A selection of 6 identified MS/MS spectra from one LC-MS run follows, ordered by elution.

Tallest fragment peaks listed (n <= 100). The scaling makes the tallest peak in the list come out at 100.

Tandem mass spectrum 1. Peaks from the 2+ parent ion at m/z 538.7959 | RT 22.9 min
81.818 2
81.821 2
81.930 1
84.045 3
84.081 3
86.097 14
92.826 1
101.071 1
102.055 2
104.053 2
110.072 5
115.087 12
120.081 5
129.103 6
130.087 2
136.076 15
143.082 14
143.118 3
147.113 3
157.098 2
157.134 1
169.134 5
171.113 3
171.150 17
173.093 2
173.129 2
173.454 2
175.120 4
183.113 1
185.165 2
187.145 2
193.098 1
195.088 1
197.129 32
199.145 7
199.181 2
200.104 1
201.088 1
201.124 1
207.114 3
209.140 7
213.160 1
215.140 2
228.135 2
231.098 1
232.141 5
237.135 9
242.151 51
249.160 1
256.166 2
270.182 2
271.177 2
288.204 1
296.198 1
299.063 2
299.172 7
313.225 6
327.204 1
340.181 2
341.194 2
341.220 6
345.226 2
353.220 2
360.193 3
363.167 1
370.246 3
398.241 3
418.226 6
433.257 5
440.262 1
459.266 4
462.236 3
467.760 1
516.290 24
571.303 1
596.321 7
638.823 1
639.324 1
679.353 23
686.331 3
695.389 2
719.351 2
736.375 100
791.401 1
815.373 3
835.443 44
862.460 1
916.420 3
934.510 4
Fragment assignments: 86.10 is imm(L/I), 115.09 is a_2, 129.10 is int. VG-CO, 136.08 is imm(Y), 143.08 is b_2, 143.12 is int. AV-CO, 157.10 is int. VG, 171.11 is int. AV, 171.15 is int. VV-CO, 175.12 is y_1, 199.15 is int. VV, 228.14 is int. NI, 232.14 is y_2, 242.15 is b_3, 256.17 is int. VVG, 270.18 is int. AVV, 313.23 is a_4, 327.20 is int. AVVG, 340.18 is y_6 2+, 341.22 is b_4, 345.23 is y_3, 370.25 is a_5, 398.24 is b_5, 418.23 is y_8 2+, 459.27 is y_4, 467.76 is y_9 2+, 516.29 is y_5, 679.35 is y_6, 719.35 is y_7-NH3, 736.38 is y_7, 835.44 is y_8, 934.51 is y_9
Call: AAVVGYGNIGR
Reliability: 99%
Other candidates: none found
Elemental formula: C47H77N15O14; Calculated monoisotopic mass: 1075.5774 Da
Probable second peptide in the scan: HVPVYVTEDMVGHK (3+), giving 147.11 is y_1, 237.14 is b_2, 341.19 is y_3, 433.26 is b_4, 440.26 is y_4, 571.30 is y_5, 596.32 is b_5, 686.33 is y_6, 695.39 is b_6, 815.37 is y_7, 916.42 is y_8

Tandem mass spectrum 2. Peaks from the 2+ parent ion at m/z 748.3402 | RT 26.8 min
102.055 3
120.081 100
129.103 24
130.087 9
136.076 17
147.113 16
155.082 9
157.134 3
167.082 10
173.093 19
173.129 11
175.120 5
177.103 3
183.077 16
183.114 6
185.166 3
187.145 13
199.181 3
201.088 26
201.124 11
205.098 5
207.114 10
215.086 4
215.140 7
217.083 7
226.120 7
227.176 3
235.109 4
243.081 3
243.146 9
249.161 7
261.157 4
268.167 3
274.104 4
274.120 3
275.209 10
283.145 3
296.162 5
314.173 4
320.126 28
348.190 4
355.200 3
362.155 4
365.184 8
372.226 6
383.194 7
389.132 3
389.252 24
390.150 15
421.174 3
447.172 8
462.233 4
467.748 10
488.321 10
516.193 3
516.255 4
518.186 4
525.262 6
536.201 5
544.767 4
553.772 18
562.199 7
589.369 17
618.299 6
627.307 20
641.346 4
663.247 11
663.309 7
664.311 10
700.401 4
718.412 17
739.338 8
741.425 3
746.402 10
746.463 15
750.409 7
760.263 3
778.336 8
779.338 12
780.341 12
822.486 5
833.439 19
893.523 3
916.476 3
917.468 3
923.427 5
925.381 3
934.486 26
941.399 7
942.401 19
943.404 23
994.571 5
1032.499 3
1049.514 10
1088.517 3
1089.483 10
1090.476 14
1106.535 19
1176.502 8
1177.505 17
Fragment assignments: 102.06 is imm(E), 120.08 is imm(F), 129.10 is y_1-H2O, 130.09 is y_1-NH3, 147.11 is y_1, 173.13 is int. TV-CO, 177.10 is int. FG-CO, 183.11 is int. TV-H2O, 201.12 is int. TV, 205.10 is int. FG, 215.09 is a_2, 217.08 is int. DT, 243.08 is b_2, 243.15 is int. NK, 274.10 is int. GDT, 275.21 is y_2, 320.13 is int. FGD, 362.16 is a_3, 372.23 is y_3-NH3, 389.13 is int. GDTD, 389.25 is y_3, 390.15 is b_3, 421.17 is int. FGDT, 447.17 is b_4, 467.75 is y_8 2+, 488.32 is y_4, 516.26 is y_9-H2O 2+, 525.26 is y_9 2+, 544.77 is y_10-H2O 2+, 553.77 is y_10 2+, 562.20 is b_5, 589.37 is y_5, 618.30 is y_11-H2O 2+, 627.31 is y_11 2+, 663.25 is b_6, 700.40 is y_6-H2O, 718.41 is y_6, 739.34 is p-H2O 2+, 760.26 is b_7-H2O, 833.44 is y_7, 916.48 is y_8-H2O, 917.47 is y_8-NH3, 934.49 is y_8, 1049.51 is y_9, 1088.52 is y_10-H2O, 1106.54 is y_10
Call: (pyro)-QMFGDTDETVNKK
Reliability: 99%
Other candidates: none found
Elemental formula: C63H98N16O24S; Calculated monoisotopic mass: 1494.6661 Da

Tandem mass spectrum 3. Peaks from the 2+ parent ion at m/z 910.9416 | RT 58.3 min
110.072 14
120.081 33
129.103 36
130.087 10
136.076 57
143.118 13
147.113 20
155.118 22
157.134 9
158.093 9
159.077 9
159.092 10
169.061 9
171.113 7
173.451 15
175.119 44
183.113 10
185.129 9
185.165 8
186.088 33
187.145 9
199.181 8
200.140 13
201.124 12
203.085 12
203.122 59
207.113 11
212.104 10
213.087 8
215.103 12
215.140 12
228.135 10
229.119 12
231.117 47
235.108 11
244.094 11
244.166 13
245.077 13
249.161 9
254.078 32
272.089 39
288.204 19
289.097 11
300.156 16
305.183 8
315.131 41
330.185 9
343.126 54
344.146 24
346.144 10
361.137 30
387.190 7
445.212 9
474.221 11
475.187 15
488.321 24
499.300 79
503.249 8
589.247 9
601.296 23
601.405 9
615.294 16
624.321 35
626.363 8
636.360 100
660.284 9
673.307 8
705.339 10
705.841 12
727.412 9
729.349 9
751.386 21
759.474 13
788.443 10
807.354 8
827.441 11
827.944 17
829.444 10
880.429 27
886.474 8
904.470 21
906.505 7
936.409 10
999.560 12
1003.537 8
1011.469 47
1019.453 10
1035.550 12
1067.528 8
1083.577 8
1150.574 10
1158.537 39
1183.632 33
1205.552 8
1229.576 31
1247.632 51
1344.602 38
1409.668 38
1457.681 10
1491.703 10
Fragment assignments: 158.09 is y_1-NH3, 175.12 is y_1, 203.12 is a_2, 231.12 is b_2, 288.20 is y_2, 330.19 is b_3, 445.21 is b_4, 488.32 is y_4, 601.41 is y_5, 624.32 is y_11 2+, 759.47 is y_7, 906.51 is y_8, 1035.55 is y_9, 1150.57 is y_10, 1183.63 is y_11-CH4SO, 1247.63 is y_11, 1491.70 is y_13
Call: VMVDEPDEM(ox)SAISILR
Reliability: 99%
Other candidates: none found
Elemental formula: C76H129N19O28S2; Calculated monoisotopic mass: 1819.8696 Da

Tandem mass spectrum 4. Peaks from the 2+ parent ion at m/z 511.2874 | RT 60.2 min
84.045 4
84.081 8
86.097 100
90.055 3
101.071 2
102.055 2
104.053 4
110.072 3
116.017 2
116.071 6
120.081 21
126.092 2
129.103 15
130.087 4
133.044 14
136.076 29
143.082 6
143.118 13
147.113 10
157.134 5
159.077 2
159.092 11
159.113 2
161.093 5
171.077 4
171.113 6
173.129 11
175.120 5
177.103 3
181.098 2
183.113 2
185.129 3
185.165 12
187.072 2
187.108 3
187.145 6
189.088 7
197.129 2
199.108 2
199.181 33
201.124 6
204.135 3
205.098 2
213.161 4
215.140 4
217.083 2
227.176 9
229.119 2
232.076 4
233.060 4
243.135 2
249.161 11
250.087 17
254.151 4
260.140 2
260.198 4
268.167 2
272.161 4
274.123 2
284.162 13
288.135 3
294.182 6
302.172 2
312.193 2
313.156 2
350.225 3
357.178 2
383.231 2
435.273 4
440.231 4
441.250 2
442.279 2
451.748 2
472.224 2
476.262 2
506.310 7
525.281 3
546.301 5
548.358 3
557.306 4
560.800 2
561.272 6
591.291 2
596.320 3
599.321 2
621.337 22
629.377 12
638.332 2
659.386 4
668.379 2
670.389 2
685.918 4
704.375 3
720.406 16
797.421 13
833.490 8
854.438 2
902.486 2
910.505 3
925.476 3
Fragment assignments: 86.10 is imm(L/I), 120.08 is imm(F), 161.09 is a_2, 171.08 is b_2-H2O, 175.12 is y_1, 189.09 is b_2, 284.16 is b_3-H2O, 302.17 is b_3, 383.23 is b_4-H2O, 435.27 is y_3, 506.31 is y_4, 621.34 is y_5, 720.41 is y_6, 833.49 is y_7
Call: STLVDAFLR
Reliability: 99%
Other candidates: none found
Elemental formula: C46H76N12O14; Calculated monoisotopic mass: 1020.5604 Da

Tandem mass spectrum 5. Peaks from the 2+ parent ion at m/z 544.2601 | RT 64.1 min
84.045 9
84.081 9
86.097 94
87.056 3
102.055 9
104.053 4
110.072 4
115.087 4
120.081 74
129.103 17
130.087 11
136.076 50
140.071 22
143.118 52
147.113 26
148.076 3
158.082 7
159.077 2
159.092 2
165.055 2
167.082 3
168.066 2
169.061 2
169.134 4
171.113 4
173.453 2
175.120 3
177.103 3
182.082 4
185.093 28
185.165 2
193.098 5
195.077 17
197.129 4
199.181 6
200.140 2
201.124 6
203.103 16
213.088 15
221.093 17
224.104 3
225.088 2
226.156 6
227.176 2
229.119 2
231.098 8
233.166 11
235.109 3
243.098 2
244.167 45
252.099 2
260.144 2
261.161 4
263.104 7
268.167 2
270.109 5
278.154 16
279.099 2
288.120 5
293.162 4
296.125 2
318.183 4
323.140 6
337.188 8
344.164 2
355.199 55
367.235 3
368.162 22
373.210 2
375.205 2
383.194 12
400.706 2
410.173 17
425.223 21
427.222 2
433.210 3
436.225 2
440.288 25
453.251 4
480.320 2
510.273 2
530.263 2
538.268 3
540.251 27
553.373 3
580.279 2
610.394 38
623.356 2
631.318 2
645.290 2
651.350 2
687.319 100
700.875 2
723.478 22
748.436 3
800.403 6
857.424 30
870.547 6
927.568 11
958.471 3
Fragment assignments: 84.05 is imm(E-H2O), 84.08 is imm(K-NH3), 86.10 is imm(L/I), 102.06 is a_1, 104.05 is imm(M), 120.08 is imm(F), 129.10 is y_1-H2O, 130.09 is y_1-NH3, 143.12 is int. GI-CO, 147.11 is y_1, 159.08 is int. TG, 171.11 is int. GI, 203.10 is a_2, 213.09 is b_2-H2O, 231.10 is b_2, 233.17 is int. IF-CO, 235.11 is int. FD-CO, 260.14 is y_2-H2O, 261.16 is int. IF, 263.10 is int. FD, 270.11 is b_3-H2O, 278.15 is y_2, 288.12 is b_3, 318.18 is int. GIF, 344.16 is y_5 2+, 383.19 is b_4-H2O, 400.71 is y_6 2+, 410.17 is int. FDF, 425.22 is y_3, 433.21 is int. GIFD, 530.26 is b_5-H2O, 540.25 is y_4, 645.29 is b_6-H2O, 687.32 is y_5, 800.40 is y_6, 857.42 is y_7, 958.47 is y_8
Call: ETGIFDFMK
Reliability: 99%
Other candidates: none found
Elemental formula: C50H74N10O15S; Calculated monoisotopic mass: 1086.5056 Da

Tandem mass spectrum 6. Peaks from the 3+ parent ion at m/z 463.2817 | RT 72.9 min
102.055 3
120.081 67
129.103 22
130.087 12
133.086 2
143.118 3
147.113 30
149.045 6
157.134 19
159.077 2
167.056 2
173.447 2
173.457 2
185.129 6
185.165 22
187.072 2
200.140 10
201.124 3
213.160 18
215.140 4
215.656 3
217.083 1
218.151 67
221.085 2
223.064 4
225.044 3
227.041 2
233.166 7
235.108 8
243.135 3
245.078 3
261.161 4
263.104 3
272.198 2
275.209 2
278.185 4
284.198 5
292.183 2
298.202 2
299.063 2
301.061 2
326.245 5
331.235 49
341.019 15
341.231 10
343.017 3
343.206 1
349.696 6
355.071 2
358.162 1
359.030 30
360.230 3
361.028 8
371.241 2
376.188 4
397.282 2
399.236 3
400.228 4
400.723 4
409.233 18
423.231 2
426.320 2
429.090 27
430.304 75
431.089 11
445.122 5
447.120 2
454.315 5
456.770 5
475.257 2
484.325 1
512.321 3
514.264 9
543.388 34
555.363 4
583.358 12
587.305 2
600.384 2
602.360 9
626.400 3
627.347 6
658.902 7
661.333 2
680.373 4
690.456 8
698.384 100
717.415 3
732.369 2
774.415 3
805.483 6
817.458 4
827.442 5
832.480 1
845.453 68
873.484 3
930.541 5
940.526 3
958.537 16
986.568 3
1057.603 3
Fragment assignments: 102.06 is imm(E), 120.08 is imm(F), 129.10 is y_1-H2O, 130.09 is y_1-NH3, 147.11 is y_1, 157.13 is a_2, 185.13 is b_2, 185.17 is int. LV-CO, 200.14 is y_2-H2O, 201.12 is y_2-NH3, 213.16 is int. LV, 215.14 is int. LE-CO, 215.66 is y_4 2+, 217.08 is int. ED-CO, 218.15 is y_2, 233.17 is int. FL-CO, 235.11 is int. DF-CO, 243.14 is int. LE, 245.08 is int. ED, 261.16 is int. FL, 263.10 is int. DF, 272.20 is y_5 2+, 284.20 is int. VIA, 292.18 is b_5 2+, 326.25 is int. LVI, 331.24 is y_3, 341.23 is b_3, 349.70 is b_6 2+, 358.16 is int. LED, 360.23 is int. FLV, 376.19 is int. DFL, 397.28 is int. LVIA, 399.24 is int. RLE, 423.23 is b_7 2+, 426.32 is a_4, 430.30 is y_4, 454.32 is b_4, 475.26 is int. DFLV, 512.32 is int. LRLE, 514.26 is int. RLED, 543.39 is y_5, 555.36 is a_5, 583.36 is b_5, 602.36 is y_10 2+, 658.90 is y_11 2+, 680.37 is b_6-H2O, 690.46 is y_6, 698.38 is b_6, 805.48 is y_7, 817.46 is a_7, 827.44 is b_7-H2O, 845.45 is b_7, 930.54 is a_8, 940.53 is b_8-H2O, 958.54 is b_8, 1057.60 is b_9
Call: ALRLEDFLVIAK
Reliability: 99%
Other candidates: none found
Elemental formula: C65H110N16O17; Calculated monoisotopic mass: 1386.8235 Da

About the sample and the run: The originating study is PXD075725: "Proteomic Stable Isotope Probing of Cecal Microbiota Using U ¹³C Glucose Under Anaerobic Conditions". Experimental condition: organism: mouse cecal microbiota; treatment: 100% U-13C glucose labelling; medium: deoxygenated M9 medium with 0.3 g/L sodium thioglycolate; setting: anaerobic incubation. For digestion, trypsin was used. Instrument used: Orbitrap Fusion Lumos. Fragmentation used: HCD.